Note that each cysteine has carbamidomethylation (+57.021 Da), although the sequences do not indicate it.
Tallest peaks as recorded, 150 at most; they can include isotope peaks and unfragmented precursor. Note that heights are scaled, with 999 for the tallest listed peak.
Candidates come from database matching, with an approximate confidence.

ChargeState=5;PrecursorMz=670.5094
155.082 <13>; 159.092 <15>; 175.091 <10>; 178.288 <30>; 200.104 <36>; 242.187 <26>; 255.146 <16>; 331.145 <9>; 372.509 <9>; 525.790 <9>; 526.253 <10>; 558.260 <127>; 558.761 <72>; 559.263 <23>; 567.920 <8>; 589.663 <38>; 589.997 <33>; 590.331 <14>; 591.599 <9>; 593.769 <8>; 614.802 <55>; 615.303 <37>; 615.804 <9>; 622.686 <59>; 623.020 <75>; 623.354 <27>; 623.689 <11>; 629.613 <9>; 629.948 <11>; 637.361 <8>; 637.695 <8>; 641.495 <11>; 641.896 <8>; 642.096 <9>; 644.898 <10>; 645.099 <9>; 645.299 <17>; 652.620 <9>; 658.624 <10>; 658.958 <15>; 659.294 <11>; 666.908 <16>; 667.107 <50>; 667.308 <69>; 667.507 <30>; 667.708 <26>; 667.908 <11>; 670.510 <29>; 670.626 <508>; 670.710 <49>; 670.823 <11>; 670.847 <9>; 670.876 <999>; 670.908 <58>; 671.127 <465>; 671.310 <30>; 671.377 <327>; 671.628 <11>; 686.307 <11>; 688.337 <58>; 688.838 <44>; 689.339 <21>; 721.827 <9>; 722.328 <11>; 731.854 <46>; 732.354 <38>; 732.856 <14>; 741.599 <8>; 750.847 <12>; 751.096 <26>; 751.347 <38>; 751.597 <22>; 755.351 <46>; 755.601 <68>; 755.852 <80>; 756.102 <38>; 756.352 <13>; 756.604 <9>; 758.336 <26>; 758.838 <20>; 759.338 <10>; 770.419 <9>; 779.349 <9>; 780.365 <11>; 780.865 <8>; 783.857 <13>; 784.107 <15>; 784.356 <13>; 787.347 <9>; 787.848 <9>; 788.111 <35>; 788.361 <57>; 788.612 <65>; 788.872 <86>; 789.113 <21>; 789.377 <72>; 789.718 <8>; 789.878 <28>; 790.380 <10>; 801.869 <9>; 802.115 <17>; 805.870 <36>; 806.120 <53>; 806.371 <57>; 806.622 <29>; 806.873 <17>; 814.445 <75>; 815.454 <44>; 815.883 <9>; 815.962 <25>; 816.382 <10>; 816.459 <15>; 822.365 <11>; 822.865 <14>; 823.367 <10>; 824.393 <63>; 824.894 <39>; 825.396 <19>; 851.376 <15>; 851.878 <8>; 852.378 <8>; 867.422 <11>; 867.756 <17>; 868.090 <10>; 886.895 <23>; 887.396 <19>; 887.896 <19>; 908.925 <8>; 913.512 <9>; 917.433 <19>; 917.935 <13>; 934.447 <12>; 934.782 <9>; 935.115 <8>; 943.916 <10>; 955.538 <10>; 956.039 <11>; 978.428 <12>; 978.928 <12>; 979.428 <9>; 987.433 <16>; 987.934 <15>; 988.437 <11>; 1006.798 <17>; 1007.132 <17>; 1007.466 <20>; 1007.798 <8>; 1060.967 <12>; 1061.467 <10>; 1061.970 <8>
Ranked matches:
#1 GAAMGCSNPHPHGQIWANSFLPNEAEREDR (prob. 0.90)
Chemical formula: C141H210N46O46S2 | Calculated monoisotopic mass: 3347.4949 Da | Error: +4.7 ppm | Explained intensity: 31% | Backbone bonds with an ion: 12 of 29 | Protein: Galactose-1-phosphate uridylyltransferase (galT, P09148) | Observed mass: 3347.511 Da
Ion assignments:
mz,ion
558.26,y9++
372.51,y9+++
614.80,y10++
688.34,y11++
731.85,y12++
788.87,y13++
526.25,y13+++
824.39,y14++
917.43,y15++
867.42,y22+++
934.45,y24+++
1006.80,y26+++
644.90,y28^5
200.10,b3+
331.15,b4+
758.34,b15++
851.38,b16++
567.92,b16+++
886.90,b17++
591.60,b17+++
943.92,b18++
629.61,b18+++
987.43,b19++
658.62,b19+++
1060.97,b20++
780.37,y13-NH3++
815.88,y14-NH3++
908.93,y15-NH3++
978.43,b19-H2O++
666.91,p-H2O^5
667.11,p-NH3^5
670.51,p^5
159.09,imm(W)
558.76,y9++ isotope
559.26,y9++ 2nd isotope
615.30,y10++ isotope
615.80,y10++ 2nd isotope
629.95,b18+++ isotope
645.10,y28^5 isotope
645.30,y28^5 2nd isotope
658.96,b19+++ isotope
659.29,b19+++ 2nd isotope
667.31,p-NH3^5 isotope
667.51,p-NH3^5 2nd isotope
667.71,p-NH3^5 3rd isotope
670.71,p^5 isotope
688.84,y11++ isotope
689.34,y11++ 2nd isotope
732.35,y12++ isotope
732.86,y12++ 2nd isotope
758.84,b15++ isotope
759.34,b15++ 2nd isotope
780.87,y13-NH3++ isotope
789.38,y13++ isotope
789.88,y13++ 2nd isotope
790.38,y13++ 3rd isotope
816.38,y14-NH3++ isotope
824.89,y14++ isotope
825.40,y14++ 2nd isotope
851.88,b16++ isotope
852.38,b16++ 2nd isotope
867.76,y22+++ isotope
868.09,y22+++ 2nd isotope
887.40,b17++ isotope
887.90,b17++ 2nd isotope
917.94,y15++ isotope
934.78,y24+++ isotope
935.12,y24+++ 2nd isotope
978.93,b19-H2O++ isotope
979.43,b19-H2O++ 2nd isotope
987.93,b19++ isotope
988.44,b19++ 2nd isotope
1007.13,y26+++ isotope
1007.47,y26+++ 2nd isotope
1007.80,y26+++ 3rd isotope
1061.47,b20++ isotope
1061.97,b20++ 2nd isotope

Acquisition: The sample material stems from Escherichia coli. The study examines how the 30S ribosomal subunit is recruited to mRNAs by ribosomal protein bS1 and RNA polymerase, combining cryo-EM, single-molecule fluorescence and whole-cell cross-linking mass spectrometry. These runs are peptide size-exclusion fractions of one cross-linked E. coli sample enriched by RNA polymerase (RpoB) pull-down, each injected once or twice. Experimental condition: fraction: peptide SEC fraction 7. Proteolytic enzyme: trypsin. Tandem mass spectra were obtained on Orbitrap Fusion Lumos by means of HCD fragmentation.